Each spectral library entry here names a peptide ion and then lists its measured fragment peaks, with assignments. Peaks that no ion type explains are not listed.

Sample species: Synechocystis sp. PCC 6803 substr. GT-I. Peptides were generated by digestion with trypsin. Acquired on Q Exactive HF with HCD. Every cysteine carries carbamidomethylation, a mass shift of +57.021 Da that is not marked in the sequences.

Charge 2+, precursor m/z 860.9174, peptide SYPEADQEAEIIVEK
129.10 4 y1-H2O+
130.09 4 y1-NH3+
136.08 5 Imm-Y
147.11 8 y1+
199.11 17 int(PE-CO)
223.11 34 a2+
227.10 32 int(PE)
251.10 6 b2+
258.15 8 y2-H2O+
276.16 13 y2+
298.14 16 int(PEA)
375.22 15 y3+
413.17 16 int(PEAD)
488.31 12 y4+
541.23 4 int(PEADQ)
601.39 6 y5+
670.27 5 int(PEADQE)
726.86 7 y13-H2O++
730.44 5 y6+
735.87 100 y13++
801.47 11 y7+
817.40 3 y14++
912.50 2 y8-H2O+
930.51 11 y8+
1041.55 4 y9-NH3+
1058.57 12 y9+
1173.60 16 y10+
1244.64 30 y11+
1373.68 11 y12+
1470.73 17 y13+
Certainty: 0.99

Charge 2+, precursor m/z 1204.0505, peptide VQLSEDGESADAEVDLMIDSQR
175.12 10 y1+
201.12 5 int(LS)
211.11 18 b2-NH3+
217.08 5 int(SE)
228.13 100 b2+
242.15 5 int(QL)
303.18 6 y2+
341.22 30 b3+
390.21 58 y3+
410.24 5 b4-H2O+
445.19 9 int(LSED)
505.24 77 y4+
618.32 52 y5+
672.32 16 b6+
749.36 58 y6+
840.37 6 b8-H2O+
858.39 6 b8+
862.45 52 y7+
945.41 5 b9+
977.47 73 y8+
998.45 5 b10-H2O+
1076.54 48 y9+
1090.48 5 y20++
1131.48 5 b11+
1276.62 60 y11+
1391.65 48 y12+
1462.68 39 y13+
1549.72 89 y14+
1718.76 5 y16-NH3+
1735.79 47 y16+
1832.80 6 y17-H2O+
1850.81 43 y17+
1979.85 19 y18+
2066.89 36 y19+
2179.98 17 y20+
Certainty: 0.99

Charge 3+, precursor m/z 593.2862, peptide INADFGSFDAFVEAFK
129.10 18 y1-H2O+
130.09 14 y1-NH3+
147.11 31 y1+
159.08 14 int(AD-CO)
183.11 10 y3++
186.09 20 int(NA)
187.07 8 int(AD)
191.12 21 int(AF-CO)
201.09 7 int(EA)
201.12 6 int(VE-CO)
207.11 15 int(SF-CO)
211.11 8 b2-NH3+
217.10 7 int(SF-H2O)
219.11 13 int(AF)
219.15 20 int(FV-CO)
228.13 34 b2+
229.12 16 int(VE)
235.11 20 int(SF)
247.14 14 int(FV)
263.10 50 int(DF)
274.12 11 int(FGS-H2O)
292.13 6 int(FGS)
294.18 49 y2+
299.17 11 b3+
300.16 27 int(VEA)
301.11 18 int(NAD)
334.14 21 int(ADF)
350.13 13 int(SFD)
365.22 58 y3+
370.70 7 y6++
376.19 12 int(FVE)
397.17 10 b4-NH3+
407.16 15 int(DFGS)
414.20 19 b4+
433.21 7 int(DAFV)
447.22 22 int(AFVE)
448.18 14 int(NADF)
476.25 19 y4-H2O+
494.26 71 y4+
561.27 16 b5+
618.29 11 b6+
687.31 29 b7-H2O+
705.32 26 b7+
740.40 100 y6+
811.44 69 y7+
926.46 68 y8+
967.42 12 b9+
1038.46 7 b10+
1073.53 9 y9+
1217.59 6 y11+
Certainty: 0.99